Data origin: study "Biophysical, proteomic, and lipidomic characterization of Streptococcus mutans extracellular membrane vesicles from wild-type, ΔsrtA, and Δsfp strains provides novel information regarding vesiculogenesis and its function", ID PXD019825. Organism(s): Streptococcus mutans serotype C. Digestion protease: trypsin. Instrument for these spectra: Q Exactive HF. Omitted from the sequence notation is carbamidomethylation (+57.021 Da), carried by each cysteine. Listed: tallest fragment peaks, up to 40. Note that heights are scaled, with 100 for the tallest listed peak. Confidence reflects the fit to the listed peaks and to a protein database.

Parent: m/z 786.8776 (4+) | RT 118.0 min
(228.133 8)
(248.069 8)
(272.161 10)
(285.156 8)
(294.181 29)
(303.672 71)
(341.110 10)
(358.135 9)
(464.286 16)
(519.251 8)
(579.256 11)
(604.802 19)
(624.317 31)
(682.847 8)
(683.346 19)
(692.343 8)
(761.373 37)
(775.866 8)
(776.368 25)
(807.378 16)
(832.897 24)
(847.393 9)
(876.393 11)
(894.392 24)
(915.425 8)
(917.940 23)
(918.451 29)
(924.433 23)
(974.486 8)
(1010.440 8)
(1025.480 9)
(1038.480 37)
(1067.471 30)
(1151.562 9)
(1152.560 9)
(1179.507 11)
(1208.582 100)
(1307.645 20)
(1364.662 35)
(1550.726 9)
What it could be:
1. LASCFIDSMATLGINGEGVGLNYHCGLFK - 0.99
Molecular formula: C138H214N36O42S3
Theoretical neutral mass: 3143.4878 Da
Precursor error: -2.1 ppm
Explained intensity: 72%
Cleavages seen: 19 of 28
Protein: Alpha-1,4 glucan phosphorylase (glgP, A0AAX1K2T9)
Protein positions: 109-137
Measured neutral mass: 3143.481 Da
Annotation: 228.133 internal-IN | 248.069 internal-SC | 272.161 b(3) | 285.156 internal-GIN | 294.181 y(2) | 358.135 internal-NGEG | 464.286 y(4) | 579.256 b(5) | 604.802 y(10)^2 | 624.317 y(5) | 682.847 y(12)^2 | 692.343 b(6) | 761.373 y(6) | 775.866 y(14)^2 | 807.378 b(7) | 832.897 y(15)^2 | 876.393 b(8)-H2O | 894.392 b(8) | 917.940 y(17)^2 | 924.433 y(7) | 974.486 y(18)^2 | 1038.480 y(8) | 1151.562 y(9) | 1152.560 y(9) iso1 | 1179.507 b(11)-H2O | 1208.582 y(10) | 1307.645 y(11) | 1364.662 y(12) | 1550.726 y(14)